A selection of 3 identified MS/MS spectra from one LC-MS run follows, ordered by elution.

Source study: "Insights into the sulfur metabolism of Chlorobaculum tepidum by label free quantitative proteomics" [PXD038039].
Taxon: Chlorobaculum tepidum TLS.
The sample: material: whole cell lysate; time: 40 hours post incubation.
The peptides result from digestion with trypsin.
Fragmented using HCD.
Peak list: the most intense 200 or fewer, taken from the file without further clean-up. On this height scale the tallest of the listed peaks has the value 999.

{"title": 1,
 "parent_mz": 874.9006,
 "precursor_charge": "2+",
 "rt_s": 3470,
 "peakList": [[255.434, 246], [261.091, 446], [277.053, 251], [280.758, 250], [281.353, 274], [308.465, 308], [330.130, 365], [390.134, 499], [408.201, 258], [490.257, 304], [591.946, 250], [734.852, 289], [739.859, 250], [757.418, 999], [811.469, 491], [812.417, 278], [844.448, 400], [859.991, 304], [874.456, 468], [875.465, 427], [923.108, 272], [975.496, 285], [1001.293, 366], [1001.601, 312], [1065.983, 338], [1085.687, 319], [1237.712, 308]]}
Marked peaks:
mz,ion
490.26,y4
757.42,y7
844.45,y8
975.50,y9
261.09,b2
390.13,b3
330.13,internal EEA
Possible peptides:
1. MEEAANQMSPAVQQSK	fairly confident, 90%
Mods: none
Organism: Chlorobaculum tepidum
Residues whose order the peaks leave open: M1-E2, A4-Q7, P10-V12, Q13-K16

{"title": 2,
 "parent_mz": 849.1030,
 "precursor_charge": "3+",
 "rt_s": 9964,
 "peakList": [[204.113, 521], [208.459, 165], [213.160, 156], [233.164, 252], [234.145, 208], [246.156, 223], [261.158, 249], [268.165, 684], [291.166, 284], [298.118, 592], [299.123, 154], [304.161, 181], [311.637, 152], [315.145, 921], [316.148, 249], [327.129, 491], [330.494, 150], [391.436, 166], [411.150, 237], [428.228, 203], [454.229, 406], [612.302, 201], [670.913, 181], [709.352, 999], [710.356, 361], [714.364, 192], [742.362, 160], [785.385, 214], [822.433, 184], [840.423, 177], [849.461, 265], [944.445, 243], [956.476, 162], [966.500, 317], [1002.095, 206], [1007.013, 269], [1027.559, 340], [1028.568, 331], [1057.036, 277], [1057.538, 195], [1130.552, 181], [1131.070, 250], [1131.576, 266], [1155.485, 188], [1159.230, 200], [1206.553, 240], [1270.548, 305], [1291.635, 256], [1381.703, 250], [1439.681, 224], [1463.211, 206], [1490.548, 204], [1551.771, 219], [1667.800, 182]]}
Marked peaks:
mz,ion
234.15,y2
291.17,y3
454.23,y4
612.30,y6
709.35,y7
822.43,y8
1381.70,y13
1057.04,y19²⁺
268.17,b3-H2O
316.15,internal DTV
710.36,y7 M+1
1057.54,y19²⁺ M+1
Possible peptides:
1. ATLFTTEMIRPDTVFLPSAYGSK	fairly confident, 90%
Mods: none
Organism: Chlorobaculum tepidum
Residues whose order the peaks leave open: A1-F4, T5-R10, P11-F15, S18-A19, S22-K23

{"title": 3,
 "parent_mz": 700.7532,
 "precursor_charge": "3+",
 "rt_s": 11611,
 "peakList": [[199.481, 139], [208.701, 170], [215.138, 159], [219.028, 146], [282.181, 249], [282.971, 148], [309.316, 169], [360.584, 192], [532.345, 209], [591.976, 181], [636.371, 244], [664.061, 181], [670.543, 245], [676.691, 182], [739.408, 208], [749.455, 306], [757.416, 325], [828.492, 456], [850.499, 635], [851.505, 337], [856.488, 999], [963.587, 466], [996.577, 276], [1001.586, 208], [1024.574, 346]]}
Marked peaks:
mz,ion
636.37,y5
749.46,y6
850.50,y7
963.59,y8
757.42,b7
856.49,b8
1024.57,b10
739.41,b7-H2O
828.49,a8
996.58,a10
215.14,internal IT
282.18,internal PAL
851.51,y7 M+1
Possible peptides:
1. LRAESLSVPALITLFTQLK	fairly confident, 90%
Mods: none
Organism: Chlorobaculum tepidum
Residues whose order the peaks leave open: L1-S7, P9-A10, F15-K19